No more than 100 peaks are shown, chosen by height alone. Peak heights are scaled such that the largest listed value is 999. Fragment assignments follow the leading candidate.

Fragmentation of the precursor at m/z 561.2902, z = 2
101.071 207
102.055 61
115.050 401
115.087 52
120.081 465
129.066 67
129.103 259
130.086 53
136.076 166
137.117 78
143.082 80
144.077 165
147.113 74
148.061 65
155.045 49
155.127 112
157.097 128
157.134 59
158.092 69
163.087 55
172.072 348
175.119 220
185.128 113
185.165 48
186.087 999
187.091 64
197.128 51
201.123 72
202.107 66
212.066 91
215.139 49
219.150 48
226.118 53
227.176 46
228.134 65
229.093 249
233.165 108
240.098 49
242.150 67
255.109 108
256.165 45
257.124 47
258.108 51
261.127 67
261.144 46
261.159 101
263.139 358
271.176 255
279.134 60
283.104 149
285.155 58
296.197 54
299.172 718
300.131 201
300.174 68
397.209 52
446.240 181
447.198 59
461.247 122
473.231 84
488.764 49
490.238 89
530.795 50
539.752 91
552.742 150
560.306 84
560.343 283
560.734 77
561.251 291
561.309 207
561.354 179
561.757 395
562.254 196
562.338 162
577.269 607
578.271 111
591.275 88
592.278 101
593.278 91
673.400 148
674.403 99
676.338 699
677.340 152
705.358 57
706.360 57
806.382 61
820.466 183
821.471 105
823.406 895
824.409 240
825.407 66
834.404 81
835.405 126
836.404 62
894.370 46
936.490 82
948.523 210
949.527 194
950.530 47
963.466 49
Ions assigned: 115.05 b1, 120.08 immonium F, 157.13 internal AL-CO, 158.09 a2, 175.12 y1, 185.13 internal AL, 186.09 b2, 187.09 b2 iso1, 229.09 internal NN, 233.17 internal LF-CO, 261.16 internal LF, 271.18 a3, 299.17 b3, 300.17 b3 iso1, 446.24 b4, 490.24 y4, 577.27 y5, 578.27 y5 iso1, 676.34 y6, 677.34 y6 iso1, 806.38 y7-NH3, 823.41 y7, 824.41 y7 iso1, 825.41 y7 iso2, 936.49 y8
Sequence: [Carbamyl]-AALFVSNNSR
Posterior probability: 99%
Elemental formula: C47H76N16O16; Calculated monoisotopic mass: 1120.5625 Da; Error: +3.0 ppm; Source protein: Chronophin (PDXP, Q96GD0)

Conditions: Sample: Homo sapiens. Sample details: material: cells; strain: 143B.TK- and its rho0 derivative (mixed); method: SILAC labelling, Q Exactive; silac mix: rho0 cells versus parental 143B.TK- cells. Digestion of the proteins employed trypsin. These are HCD spectra.